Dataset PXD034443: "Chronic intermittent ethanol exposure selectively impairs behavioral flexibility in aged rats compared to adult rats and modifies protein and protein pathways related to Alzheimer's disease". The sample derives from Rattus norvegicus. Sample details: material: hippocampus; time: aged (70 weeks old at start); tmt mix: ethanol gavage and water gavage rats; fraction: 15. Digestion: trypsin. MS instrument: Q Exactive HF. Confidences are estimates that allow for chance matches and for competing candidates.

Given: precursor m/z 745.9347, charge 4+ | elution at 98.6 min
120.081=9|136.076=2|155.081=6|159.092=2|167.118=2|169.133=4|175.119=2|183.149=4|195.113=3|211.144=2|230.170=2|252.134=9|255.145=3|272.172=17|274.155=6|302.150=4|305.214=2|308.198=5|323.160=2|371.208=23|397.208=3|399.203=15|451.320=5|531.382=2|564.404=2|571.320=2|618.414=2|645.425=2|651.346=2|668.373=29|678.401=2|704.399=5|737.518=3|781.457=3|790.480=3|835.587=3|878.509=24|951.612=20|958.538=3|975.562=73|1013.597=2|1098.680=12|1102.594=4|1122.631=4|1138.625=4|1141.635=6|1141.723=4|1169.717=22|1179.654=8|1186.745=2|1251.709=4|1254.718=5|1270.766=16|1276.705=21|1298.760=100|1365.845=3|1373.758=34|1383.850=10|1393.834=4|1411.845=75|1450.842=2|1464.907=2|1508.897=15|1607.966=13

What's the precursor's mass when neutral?
A neutral mass of 2979.710 Da follows from (m/z − 1.00728) × 4.

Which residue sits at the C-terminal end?
The residue is arginine (R).

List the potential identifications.
(+304.21)-K(+304.21)VDFAELPVPPGFPPIPGLEPR - 0.99

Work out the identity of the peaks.
120.081	imm(F)
155.081	PG internal
167.118	PP-CO internal
175.119	y1
183.149	LP-CO internal
195.113	PP internal
211.144	LP internal
252.134	PPG internal
255.145	y2-NH3
272.172	y2
302.150	PGF internal
305.214	tag ion
308.198	PPI internal
397.208	PGLE internal
399.203	PPGF internal
571.320	y5
651.346	y6-NH3
668.373	y6
737.518	b1
781.457	y7
878.509	y8
951.612	b3
958.538	y9-NH3
975.562	y9
1098.680	b4
1122.631	y10
1141.723	a5
1169.717	b5
1179.654	y11
1270.766	a6
1276.705	y12
1298.760	b6
1373.758	y13
1383.850	a7
1393.834	b7-H2O
1411.845	b7
1508.897	b8
1607.966	b9

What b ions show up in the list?
b1, b3, b4, b5, b6, b7, b8 and b9.